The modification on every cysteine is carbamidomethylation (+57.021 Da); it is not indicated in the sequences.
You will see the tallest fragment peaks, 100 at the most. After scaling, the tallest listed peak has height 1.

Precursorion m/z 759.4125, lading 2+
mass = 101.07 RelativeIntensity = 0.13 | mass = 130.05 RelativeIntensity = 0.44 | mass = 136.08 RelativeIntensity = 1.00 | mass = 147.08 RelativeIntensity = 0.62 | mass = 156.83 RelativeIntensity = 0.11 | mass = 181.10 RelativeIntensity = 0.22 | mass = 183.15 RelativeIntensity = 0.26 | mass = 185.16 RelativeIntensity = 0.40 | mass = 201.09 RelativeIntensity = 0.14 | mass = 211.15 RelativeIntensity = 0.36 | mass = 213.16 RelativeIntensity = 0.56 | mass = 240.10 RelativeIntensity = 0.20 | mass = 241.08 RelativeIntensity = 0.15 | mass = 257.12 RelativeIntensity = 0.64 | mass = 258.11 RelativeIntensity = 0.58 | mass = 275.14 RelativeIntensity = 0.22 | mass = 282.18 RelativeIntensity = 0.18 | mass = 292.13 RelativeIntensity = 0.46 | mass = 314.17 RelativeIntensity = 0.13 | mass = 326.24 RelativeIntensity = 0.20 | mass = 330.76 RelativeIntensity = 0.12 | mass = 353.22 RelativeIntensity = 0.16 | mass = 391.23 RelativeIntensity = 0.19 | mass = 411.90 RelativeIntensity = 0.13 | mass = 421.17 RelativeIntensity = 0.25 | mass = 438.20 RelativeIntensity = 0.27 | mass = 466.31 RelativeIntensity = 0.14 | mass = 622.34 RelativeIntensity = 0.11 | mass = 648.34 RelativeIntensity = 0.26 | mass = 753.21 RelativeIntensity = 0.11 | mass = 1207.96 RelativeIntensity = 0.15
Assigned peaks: 147.08 [y1 +Q], 275.14 [y2 +Q], 438.20 [y3 +Y], 648.34 [y5 +PI], 213.16 [b2 +IV], 326.24 [b3 +L], 130.05 [y1-NH3], 257.12 [y2-H2O], 258.11 [y2-NH3], 421.17 [y3-NH3], 185.16 [a2], 183.15 [PI-CO internal], 201.09 [AE internal], 211.15 [PI internal], 282.18 [API internal], 292.13 [YQ internal], 101.07 [immonium Q], 136.08 [immonium Y]
First choice: IVLAESVSAPIYQQ - fairly confident
Mods: none | Calculated monoisotopic mass: 1516.8137 Da | Matched intensity: 79% | Cleavages seen: 6 of 13 | Precursor neutral mass: 1516.810 Da | Specificity: one end was not made by the enzyme | Order taken from the database: I1-V2, A4-A9, P10-I11

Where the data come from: The study's record names Vibrio anguillarum and Elsinorevirus NO16. Sample conditions: strain: NO16; material: purified virions; extract: S-Trap trypsin digestion; genome: MH730557. Cleaved with trypsin. Acquisition: HCD on Orbitrap Exploris 240.